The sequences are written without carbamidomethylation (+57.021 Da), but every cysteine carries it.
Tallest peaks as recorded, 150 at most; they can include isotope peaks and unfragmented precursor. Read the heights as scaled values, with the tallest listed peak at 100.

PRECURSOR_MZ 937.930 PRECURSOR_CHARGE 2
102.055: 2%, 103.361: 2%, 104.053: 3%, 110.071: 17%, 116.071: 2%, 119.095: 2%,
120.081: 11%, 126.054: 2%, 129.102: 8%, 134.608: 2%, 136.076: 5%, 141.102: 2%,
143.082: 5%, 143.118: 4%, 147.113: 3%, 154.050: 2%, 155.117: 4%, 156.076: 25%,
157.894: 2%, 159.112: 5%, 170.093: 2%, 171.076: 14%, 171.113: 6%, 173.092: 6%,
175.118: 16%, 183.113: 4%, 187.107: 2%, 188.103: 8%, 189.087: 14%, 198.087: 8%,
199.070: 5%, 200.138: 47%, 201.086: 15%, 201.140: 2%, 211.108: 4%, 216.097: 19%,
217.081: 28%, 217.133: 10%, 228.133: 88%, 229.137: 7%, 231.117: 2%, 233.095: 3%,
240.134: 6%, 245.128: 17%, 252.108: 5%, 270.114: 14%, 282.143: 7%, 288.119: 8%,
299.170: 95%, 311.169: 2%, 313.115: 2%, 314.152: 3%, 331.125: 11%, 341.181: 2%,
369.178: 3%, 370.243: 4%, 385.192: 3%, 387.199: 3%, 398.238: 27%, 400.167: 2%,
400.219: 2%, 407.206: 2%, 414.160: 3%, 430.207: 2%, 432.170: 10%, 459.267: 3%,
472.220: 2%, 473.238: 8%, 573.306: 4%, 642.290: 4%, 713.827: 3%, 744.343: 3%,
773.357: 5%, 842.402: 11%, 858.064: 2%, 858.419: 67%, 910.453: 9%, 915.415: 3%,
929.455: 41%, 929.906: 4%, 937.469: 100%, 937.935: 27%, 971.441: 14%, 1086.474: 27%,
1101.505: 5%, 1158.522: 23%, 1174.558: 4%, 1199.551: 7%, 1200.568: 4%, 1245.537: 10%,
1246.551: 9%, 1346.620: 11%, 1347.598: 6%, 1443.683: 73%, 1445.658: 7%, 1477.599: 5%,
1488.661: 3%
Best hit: SENTPFIDESLRTDNH
Confidence in the match: 0.99
Close rivals: none found
Modifications: none; Elemental formula: C78H119N23O31; Calculated mass: 1873.8442 Da; Share of listed intensity explained: 26%; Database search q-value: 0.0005; Order not shown by the fragments: S1-E2, S10-L11, R12-D14
Marked peaks: y_12 1443.683; b_2 217.081; y_9 1086.474; y_1 156.076; immonium H 110.071; a_2 189.087; y_2 270.114; y_8 971.441; b_3 331.125; immonium F 120.081; y_7 842.402; y_11 1346.620; b_4 432.170; int(PFID) 473.238; y_10 1199.551; y_2-H2O 252.108; b_2-H2O 199.070; y_5 642.290; y_12-NH3(2+) 713.827; b_4-H2O 414.160; b_3-H2O 313.115; immonium E 102.055

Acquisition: Digestion enzyme: trypsin. MS/MS acquired on Q Exactive. Processing: isotope clusters collapsed and converted to charge 1; other peaks left as measured.